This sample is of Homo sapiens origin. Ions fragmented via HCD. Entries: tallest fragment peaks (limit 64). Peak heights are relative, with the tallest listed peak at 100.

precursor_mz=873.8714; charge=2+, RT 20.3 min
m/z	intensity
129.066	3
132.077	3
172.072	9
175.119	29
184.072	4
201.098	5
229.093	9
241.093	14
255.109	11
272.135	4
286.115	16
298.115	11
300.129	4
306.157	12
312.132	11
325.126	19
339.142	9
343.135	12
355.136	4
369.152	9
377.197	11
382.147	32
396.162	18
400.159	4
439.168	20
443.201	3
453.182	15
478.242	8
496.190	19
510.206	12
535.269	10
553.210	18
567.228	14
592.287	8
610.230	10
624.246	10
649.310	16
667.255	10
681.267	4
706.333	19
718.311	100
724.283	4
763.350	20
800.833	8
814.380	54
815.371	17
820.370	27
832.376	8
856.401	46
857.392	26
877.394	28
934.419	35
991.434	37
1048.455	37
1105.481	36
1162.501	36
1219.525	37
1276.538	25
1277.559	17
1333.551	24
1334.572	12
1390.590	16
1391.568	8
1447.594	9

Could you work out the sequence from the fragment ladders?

Neutral precursor mass: 1745.728 Da, from m/z 873.8714 at charge 2+.

y series read C-terminus first; origin at water plus a proton (19.018):
y1 175.119: +156.101 = R
y2 306.157: +131.038 = M
y3 377.197: +71.040 = A
y4 478.242: +101.045 = T
y5 535.269: +57.027 = G
y6 592.287: +57.018 = G
y7 649.310: +57.023 = G
y8 706.333: +57.023 = G
y9 763.350: +57.017 = G
y10 820.370: +57.020 = G
y11 877.394: +57.024 = G
y12 934.419: +57.025 = G
y13 991.434: +57.015 = G
y14 1048.455: +57.021 = G
y15 1105.481: +57.026 = G
y16 1162.501: +57.020 = G
y17 1219.525: +57.024 = G
y18 1276.538: +57.013 = G
y19 1333.551: +57.013 = G
y20 1390.590: +57.039 = G
y21 1447.594: +57.004 = G
Between the last y ion and the whole peptide (MH+): 299.14 = a gap, left open

Here is the b series, read from the N-terminus and starting from a proton (1.007):
b? 129.066: +128.059 = a gap, perhaps Q, or A + G
b? 300.129: +171.063 = a gap, perhaps G + N

Partial sequence: [gap 128.059][gap 171.063]GGGGGGGGGGGGGGGGGTAMR.

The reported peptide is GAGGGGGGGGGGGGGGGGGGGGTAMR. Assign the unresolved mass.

The gap of 128.059 is GA, calculated 128.059.
The gap of 171.063 is GGG, calculated 171.064.
Calculated mass 1745.725 Da; observed 1745.728 Da.

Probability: 0.99
Fragment assignments: 1219.525 [y17] | 991.434 [y13] | 1048.455 [y14] | 1162.501 [y16] | 1105.481 [y15] | 934.419 [y12] | 175.119 [y1] | 877.394 [y11] | 820.370 [y10] | 1276.538 [y18] | 1333.551 [y19] | 763.350 [y9] | 706.333 [y8] | 396.162 [b7-H2O] | 1390.590 [y20] | 649.310 [y7] | 453.182 [b8-H2O] | 567.228 [b10-H2O] | 510.206 [b9-H2O] | 306.157 [y2] | 377.197 [y3] | 624.246 [b11-H2O] | 535.269 [y5] | 339.142 [b6-H2O] | 172.072 [int GGG] | 229.093 [int GGGG] | 1447.594 [y21] | 478.242 [y4] | 800.833 [y24-H2O++] | 592.287 [y6] | 681.267 [b12-H2O] | 300.129 [b5] | 272.135 [a5] | 129.066 [b2]